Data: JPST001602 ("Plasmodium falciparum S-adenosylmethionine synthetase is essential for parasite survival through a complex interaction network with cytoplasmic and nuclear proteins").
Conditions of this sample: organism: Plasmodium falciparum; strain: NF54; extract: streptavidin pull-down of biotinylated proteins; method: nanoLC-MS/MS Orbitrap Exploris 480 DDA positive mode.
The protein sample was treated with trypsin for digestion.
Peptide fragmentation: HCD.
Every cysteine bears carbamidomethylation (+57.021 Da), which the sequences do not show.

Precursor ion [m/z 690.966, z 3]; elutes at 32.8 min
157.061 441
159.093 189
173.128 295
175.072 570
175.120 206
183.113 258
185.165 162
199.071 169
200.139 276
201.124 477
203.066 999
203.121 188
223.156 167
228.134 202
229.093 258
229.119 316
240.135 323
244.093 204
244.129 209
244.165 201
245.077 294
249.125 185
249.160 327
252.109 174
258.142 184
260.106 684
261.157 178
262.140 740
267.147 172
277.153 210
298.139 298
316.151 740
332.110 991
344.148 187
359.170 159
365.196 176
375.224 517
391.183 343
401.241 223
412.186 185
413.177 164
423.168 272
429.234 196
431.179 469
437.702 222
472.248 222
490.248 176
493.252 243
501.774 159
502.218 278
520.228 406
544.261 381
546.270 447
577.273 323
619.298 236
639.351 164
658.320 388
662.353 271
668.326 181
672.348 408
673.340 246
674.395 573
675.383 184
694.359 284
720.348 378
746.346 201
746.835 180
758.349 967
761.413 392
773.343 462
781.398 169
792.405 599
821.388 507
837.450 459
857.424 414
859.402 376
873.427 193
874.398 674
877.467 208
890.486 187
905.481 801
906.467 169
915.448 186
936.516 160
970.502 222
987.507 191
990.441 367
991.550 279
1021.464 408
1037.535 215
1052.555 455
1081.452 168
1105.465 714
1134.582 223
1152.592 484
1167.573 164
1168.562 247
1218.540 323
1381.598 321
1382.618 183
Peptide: SDEVMQYIDMTPDHFDK (near certain)
PTMs: none
Elemental formula: C89H131N21O32S2
Intensity explained: 26%
Bond coverage: 11 of 16
Ion assignments: a2+ = 175.072; b2+ = 203.066; y2-H2O+ = 244.129; y2+ = 262.140; b3+ = 332.110; DEV internal = 344.148; MQY internal = 423.168; b4+ = 431.179; y4+ = 546.270; y12-H2O++ = 746.346; y12-NH3++ = 746.835; y6+ = 758.349; y7+ = 859.402; y8+ = 990.441; b9+ = 1081.452; y9+ = 1105.465; y10+ = 1218.540; y11+ = 1381.598